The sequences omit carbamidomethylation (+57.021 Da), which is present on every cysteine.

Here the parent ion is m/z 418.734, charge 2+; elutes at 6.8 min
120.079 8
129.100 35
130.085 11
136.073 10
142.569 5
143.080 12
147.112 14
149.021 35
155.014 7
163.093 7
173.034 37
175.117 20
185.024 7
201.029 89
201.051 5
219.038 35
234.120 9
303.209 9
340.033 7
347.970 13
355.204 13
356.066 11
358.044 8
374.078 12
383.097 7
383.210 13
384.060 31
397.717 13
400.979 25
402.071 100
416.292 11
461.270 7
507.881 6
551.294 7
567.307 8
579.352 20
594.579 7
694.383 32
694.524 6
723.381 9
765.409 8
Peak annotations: y1 +R = 175.117; y2 +K = 303.209; y3 +L = 416.292; y4 +Y = 579.352; y5 +D = 694.383; y6 +A = 765.409; y6²⁺ = 383.210; b2 +AA = 143.080; imm Y = 136.073
Peptide call: AADYLKR, probability 99%
Modifications: none; Formula: C37H61N11O11; Intensity explained: 19%; Backbone bonds with an ion: 6 of 6; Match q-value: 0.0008; Measured neutral mass: 835.453 Da; Residues the ladder does not order: none

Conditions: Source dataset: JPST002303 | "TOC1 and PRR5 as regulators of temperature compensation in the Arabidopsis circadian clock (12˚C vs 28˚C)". Sample from Arabidopsis thaliana. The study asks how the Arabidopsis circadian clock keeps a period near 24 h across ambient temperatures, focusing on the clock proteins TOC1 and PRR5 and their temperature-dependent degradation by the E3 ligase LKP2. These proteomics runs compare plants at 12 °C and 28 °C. Proteins were subjected to digestion with trypsin. Fragment spectra were generated by HCD and measured on Orbitrap Exploris 480.